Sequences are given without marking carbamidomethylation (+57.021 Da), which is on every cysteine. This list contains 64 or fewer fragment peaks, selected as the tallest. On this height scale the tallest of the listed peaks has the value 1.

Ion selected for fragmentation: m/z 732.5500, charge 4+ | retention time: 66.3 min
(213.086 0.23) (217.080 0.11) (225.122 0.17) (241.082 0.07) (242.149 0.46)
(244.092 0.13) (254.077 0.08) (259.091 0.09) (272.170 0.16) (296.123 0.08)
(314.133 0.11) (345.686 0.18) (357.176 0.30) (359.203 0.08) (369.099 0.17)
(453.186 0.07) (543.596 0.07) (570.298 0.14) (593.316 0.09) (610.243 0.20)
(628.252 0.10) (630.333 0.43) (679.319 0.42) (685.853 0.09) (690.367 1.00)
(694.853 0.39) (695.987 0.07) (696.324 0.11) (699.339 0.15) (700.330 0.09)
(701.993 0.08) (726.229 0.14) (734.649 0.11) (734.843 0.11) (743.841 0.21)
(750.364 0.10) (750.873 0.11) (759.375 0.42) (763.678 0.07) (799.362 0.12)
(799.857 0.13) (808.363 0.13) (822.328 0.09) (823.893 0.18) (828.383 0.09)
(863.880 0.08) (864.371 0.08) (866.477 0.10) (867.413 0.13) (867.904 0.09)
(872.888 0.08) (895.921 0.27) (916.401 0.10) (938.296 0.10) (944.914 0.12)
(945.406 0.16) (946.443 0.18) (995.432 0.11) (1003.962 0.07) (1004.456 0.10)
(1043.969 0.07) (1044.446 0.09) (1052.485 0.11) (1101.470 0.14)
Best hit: LQDS[Phospho]SDPDTGSEEEGSS[Phospho]RLSPPHSPR (20%) / LQDS[Phospho]SDPDTGSEEEGS[Phospho]SRLSPPHSPR (20%) / LQDS[Phospho]SDPDTGSEEEGSSRLS[Phospho]PPHSPR (15%) / LQDSS[Phospho]DPDTGSEEEGSS[Phospho]RLSPPHSPR (15%) / anything else (30%)
The site of the modification is ambiguous.
Observed mass: 2926.171 Da
Fragment annotation, taking the likeliest candidate:
213.09 → internal DP
217.08 → internal DT
225.12 → b2-NH3
241.08 → internal EE-H2O
242.15 → b2
244.09 → internal QD
259.09 → internal EE
272.17 → y2
296.12 → internal PDT-H2O
314.13 → internal PDT
345.69 → y6++
357.18 → b3
359.20 → y3
593.32 → y5
628.25 → b6-H3PO4
630.33 → y12-H3PO4++
679.32 → y12++
690.37 → y6
694.85 → y13-H3PO4++
726.23 → b6
734.65 → y20+++
734.84 → y13-H2O++
743.84 → y13++
799.36 → y14-H2O++
799.86 → y14-H2O++ iso1
808.36 → y14++
823.89 → y15-H3PO4++
863.88 → y15-H2O++
864.37 → y15-NH3++
867.41 → y16-H3PO4++
872.89 → y15++
895.92 → y17-H3PO4++
916.40 → y16++
944.91 → y17++
946.44 → y18-H3PO4++
995.43 → y18++
1003.96 → y19-H3PO4++
1004.46 → y19-H3PO4++ iso1
1052.49 → y20-H3PO4++
1101.47 → y20++

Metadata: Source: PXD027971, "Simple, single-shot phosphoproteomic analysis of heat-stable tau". The study covers Macaca mulatta and Rattus norvegicus. Sample conditions: material: dorsolateral prefrontal cortex; time: 15.5 years of age; age group: young; extract: heat-stable fraction, TiO2 phosphopeptide enrichment. For digestion, trypsin was used. Mass spectrometer: Q Exactive.